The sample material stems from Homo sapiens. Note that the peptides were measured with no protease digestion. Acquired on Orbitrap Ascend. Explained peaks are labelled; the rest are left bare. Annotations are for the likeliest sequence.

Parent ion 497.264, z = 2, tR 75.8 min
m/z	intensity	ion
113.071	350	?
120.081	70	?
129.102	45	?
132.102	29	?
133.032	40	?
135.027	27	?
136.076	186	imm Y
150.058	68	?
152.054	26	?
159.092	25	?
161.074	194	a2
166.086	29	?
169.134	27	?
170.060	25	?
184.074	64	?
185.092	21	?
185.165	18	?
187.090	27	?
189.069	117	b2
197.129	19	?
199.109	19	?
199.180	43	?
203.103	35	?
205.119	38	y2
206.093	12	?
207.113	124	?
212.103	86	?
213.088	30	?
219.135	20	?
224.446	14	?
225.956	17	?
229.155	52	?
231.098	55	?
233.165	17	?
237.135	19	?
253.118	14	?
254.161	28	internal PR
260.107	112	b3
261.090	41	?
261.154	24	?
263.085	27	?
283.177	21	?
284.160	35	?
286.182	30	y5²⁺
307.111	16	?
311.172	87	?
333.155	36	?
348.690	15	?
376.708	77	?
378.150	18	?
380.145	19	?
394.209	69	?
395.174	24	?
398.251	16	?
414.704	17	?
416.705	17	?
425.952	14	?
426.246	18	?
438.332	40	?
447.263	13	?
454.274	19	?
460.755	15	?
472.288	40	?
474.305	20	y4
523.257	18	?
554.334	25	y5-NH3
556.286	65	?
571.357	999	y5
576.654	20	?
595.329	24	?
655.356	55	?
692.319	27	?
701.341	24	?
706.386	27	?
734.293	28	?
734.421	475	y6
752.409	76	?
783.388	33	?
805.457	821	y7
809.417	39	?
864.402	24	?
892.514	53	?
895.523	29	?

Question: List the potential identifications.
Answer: GMAYPRISV, probability 0.98

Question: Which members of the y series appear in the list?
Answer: y2, y4, y5, y6 and y7.

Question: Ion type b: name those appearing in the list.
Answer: b2 and b3.

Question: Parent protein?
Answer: Cathepsin D (CTSD, P07339), residues 200 to 208.

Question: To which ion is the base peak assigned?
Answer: Assignment for m/z 571.357: y5, i.e. the last 5 residues (PRISV), charge 1+.